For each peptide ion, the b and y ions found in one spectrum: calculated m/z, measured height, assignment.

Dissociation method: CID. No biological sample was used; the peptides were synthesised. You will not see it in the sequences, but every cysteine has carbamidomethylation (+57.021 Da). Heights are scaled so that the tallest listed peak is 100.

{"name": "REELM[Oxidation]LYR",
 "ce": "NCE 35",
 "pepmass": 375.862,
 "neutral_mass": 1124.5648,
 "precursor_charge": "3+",
 "msms": [[175.119, 5, "y1"], [208.100, 1, "b3^2"], [226.137, 4, "y3^2"], [264.642, 2, "b4^2"], [286.151, 1, "b2"], [299.655, 27, "y4^2"], [338.160, 100, "b5^2"], [338.182, 100, "y2"], [356.197, 7, "y5^2"], [394.702, 5, "b6^2"], [415.194, 13, "b3"], [420.718, 1, "y6^2"], [451.266, 61, "y3"], [476.234, 1, "b7^2"], [485.239, 1, "y7^2"], [528.278, 22, "b4"], [598.302, 9, "y4"], [675.313, 8, "b5"], [711.386, 1, "y5"], [788.397, 1, "b6"]]}

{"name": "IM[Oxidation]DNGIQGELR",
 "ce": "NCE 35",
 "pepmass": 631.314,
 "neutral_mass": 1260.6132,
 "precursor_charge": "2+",
 "msms": [[261.127, 15, "b2"], [288.203, 23, "y2"], [301.666, 1, "y5^2"], [358.208, 1, "y6^2"], [376.154, 10, "b3"], [417.246, 6, "y3"], [443.741, 1, "y8^2"], [474.267, 67, "y4"], [490.197, 11, "b4"], [501.254, 2, "y9^2"], [547.218, 7, "b5"], [574.772, 36, "y10^2"], [602.326, 76, "y5"], [660.302, 13, "b6"], [715.410, 12, "y6"], [772.431, 34, "y7"], [788.361, 14, "b7"], [845.382, 2, "b8"], [886.474, 19, "y8"], [974.425, 10, "b9"], [1001.501, 100, "y9"], [1087.509, 7, "b10"], [1148.536, 3, "y10"]]}

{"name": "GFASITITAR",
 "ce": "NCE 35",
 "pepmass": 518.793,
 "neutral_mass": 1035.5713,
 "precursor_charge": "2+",
 "msms": [[175.119, 1, "y1"], [205.097, 6, "b2"], [246.156, 2, "y2"], [276.134, 6, "b3"], [281.171, 1, "y5^2"], [337.713, 1, "y6^2"], [347.204, 7, "y3"], [363.166, 7, "b4"], [381.229, 1, "y7^2"], [416.748, 8, "y8^2"], [460.288, 10, "y4"], [476.250, 44, "b5"], [490.282, 2, "y9^2"], [561.336, 100, "y5"], [577.298, 4, "b6"], [674.420, 17, "y6"], [690.382, 3, "b7"], [761.452, 18, "y7"], [791.430, 1, "b8"], [832.489, 9, "y8"], [862.467, 1, "b9"], [979.557, 1, "y9"]]}

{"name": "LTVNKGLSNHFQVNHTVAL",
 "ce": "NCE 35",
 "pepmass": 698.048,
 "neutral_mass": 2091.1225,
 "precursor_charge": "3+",
 "msms": [[203.139, 1, "y2"], [215.139, 1, "b2"], [302.207, 1, "y3"], [307.187, 1, "b6^2"], [314.207, 1, "b3"], [377.216, 1, "y7^2"], [403.255, 1, "y4"], [407.245, 1, "b8^2"], [428.250, 1, "b4"], [441.246, 1, "y8^2"], [464.267, 1, "b9^2"], [532.796, 3, "b10^2"], [540.314, 2, "y5"], [556.345, 2, "b5"], [583.309, 13, "y10^2"], [606.330, 8, "b11^2"], [613.367, 4, "b6"], [640.331, 5, "y11^2"], [654.357, 100, "y6"], [670.359, 12, "b12^2"], [683.847, 5, "y12^2"], [719.894, 2, "b13^2"], [726.451, 1, "b7"], [740.389, 1, "y13^2"], [753.425, 2, "y7"], [768.900, 6, "y14^2"], [776.915, 4, "b14^2"], [813.483, 2, "b8"], [832.947, 2, "y15^2"], [845.445, 8, "b15^2"], [881.484, 6, "y8"], [889.968, 4, "y16^2"], [895.968, 6, "b16^2"], [927.526, 2, "b9"], [939.503, 5, "y17^2"], [945.503, 14, "b17^2"], [981.021, 7, "b18^2"], [990.026, 3, "y18^2"], [1028.552, 3, "y9"], [1064.585, 1, "b10"], [1165.611, 1, "y10"], [1211.653, 1, "b11"], [1279.654, 1, "y11"], [1339.712, 1, "b12"], [1438.780, 1, "b13"], [1536.792, 1, "y14"], [1552.823, 1, "b14"]]}

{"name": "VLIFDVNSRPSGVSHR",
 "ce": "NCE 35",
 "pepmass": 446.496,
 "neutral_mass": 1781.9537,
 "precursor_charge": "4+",
 "msms": [[175.119, 1, "y1"], [200.109, 1, "y3^2"], [213.160, 9, "b2"], [247.133, 1, "y7^3"], [278.154, 1, "y5^2"], [299.167, 1, "y8^3"], [312.178, 1, "y2"], [326.244, 2, "b3"], [328.177, 1, "y9^3"], [366.192, 1, "y10^3"], [370.196, 1, "y7^2"], [399.210, 3, "y3"], [399.215, 3, "y11^3"], [437.557, 6, "y12^3"], [473.312, 1, "b4"], [486.580, 20, "y13^3"], [491.762, 2, "y9^2"], [498.278, 1, "y4"], [522.795, 1, "b9^2"], [524.274, 100, "y14^3"], [536.955, 1, "b15^3"], [548.784, 4, "y10^2"], [555.300, 1, "y5"], [561.969, 4, "y15^3"], [571.322, 1, "b10^2"], [588.339, 1, "b5"], [598.318, 4, "y11^2"], [614.838, 1, "b11^2"], [642.332, 1, "y6"], [643.349, 1, "b12^2"], [655.832, 17, "y12^2"], [687.408, 1, "b6"], [692.883, 1, "b13^2"], [729.366, 5, "y13^2"], [736.399, 1, "b14^2"], [739.385, 1, "y7"], [785.908, 1, "y14^2"], [801.451, 1, "b7"], [1044.584, 1, "b9"]]}